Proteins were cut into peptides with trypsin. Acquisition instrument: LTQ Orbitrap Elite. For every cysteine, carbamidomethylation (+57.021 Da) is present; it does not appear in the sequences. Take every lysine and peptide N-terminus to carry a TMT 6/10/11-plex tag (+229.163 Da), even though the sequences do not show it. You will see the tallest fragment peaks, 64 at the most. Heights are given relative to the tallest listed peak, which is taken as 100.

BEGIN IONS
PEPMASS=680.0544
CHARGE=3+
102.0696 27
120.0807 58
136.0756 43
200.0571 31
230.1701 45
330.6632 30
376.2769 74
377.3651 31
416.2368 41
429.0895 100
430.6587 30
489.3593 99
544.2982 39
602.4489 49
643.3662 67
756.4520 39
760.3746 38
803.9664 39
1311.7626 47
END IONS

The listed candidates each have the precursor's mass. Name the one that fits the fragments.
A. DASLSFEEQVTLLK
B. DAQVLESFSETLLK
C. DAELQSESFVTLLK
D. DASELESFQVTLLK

Final answer: B, DAQVLESFSETLLK. Matched b and y ions per candidate: 4 for A, 7 for B, 4 for C and 4 for D.

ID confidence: 99%
Ion assignments: 120.0807 imm. F; 230.1701 cleaved tag; 376.2769 y1; 416.2368 b2; 489.3593 y2; 544.2982 b3; 602.4489 y3; 643.3662 b4; 756.4520 b5